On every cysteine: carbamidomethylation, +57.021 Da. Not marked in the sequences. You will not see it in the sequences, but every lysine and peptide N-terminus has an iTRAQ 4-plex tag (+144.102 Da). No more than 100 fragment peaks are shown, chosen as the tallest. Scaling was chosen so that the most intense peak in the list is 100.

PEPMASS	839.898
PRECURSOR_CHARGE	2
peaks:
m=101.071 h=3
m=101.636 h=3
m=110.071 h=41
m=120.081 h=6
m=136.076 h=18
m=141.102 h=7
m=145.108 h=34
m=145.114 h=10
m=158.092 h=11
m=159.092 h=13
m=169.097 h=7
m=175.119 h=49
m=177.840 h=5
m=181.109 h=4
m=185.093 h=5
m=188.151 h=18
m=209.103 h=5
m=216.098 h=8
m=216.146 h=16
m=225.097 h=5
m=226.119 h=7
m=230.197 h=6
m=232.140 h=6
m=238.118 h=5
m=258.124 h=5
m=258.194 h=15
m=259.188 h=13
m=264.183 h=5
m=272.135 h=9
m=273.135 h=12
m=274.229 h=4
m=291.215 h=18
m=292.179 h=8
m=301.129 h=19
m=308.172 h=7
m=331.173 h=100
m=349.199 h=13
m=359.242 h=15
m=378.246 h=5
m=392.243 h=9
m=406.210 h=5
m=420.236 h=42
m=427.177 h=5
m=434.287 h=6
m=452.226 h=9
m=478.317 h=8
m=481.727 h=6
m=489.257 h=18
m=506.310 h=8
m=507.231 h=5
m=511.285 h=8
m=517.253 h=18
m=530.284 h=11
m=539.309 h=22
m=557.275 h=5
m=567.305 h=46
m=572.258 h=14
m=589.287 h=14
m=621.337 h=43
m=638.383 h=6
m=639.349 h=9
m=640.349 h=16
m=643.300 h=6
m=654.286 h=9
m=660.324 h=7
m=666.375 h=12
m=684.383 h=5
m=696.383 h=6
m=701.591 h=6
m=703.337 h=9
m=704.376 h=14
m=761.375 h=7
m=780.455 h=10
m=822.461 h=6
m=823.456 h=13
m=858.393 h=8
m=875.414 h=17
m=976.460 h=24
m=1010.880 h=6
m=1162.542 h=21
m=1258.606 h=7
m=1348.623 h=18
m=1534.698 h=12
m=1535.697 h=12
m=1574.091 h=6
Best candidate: ADWWTNTAHYNR - high, 99%
Modified residues: only the fixed ones; Theoretical neutral mass: 1677.7770 Da; Intensity explained: 49%; Source protein: Pre-mRNA-processing-splicing factor 8 (Prpf8, Q99PV0); Position in protein: 747-758; Order not fixed by the main ion series: Y10-N11
Peak assignments:
110.071 imm(H)
136.076 imm(Y)
145.108 tag ion
158.092 y1-NH3
159.092 imm(W)
175.119 y1
181.109 internal AH-CO
188.151 a1
209.103 internal AH
216.098 internal TN
216.146 b1
272.135 y2-NH3
273.135 internal HY-CO
301.129 internal HY
331.173 b2
452.226 y3
489.257 a3
517.253 b3
572.258 y4-NH3
589.287 y4
643.300 y5-NH3
660.324 y5
703.337 b4
761.375 y6
858.393 y7-NH3
875.414 y7
976.460 y8
1162.542 y9
1348.623 y10

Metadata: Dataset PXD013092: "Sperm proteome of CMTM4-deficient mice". The sample derives from Mus musculus. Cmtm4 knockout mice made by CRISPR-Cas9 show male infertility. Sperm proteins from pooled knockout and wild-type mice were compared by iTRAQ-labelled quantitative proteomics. Conditions of this sample: material: sperm; itraq mix: Cmtm4 knockout and wild type. Protein digestion was performed with trypsin. Measured on Q Exactive.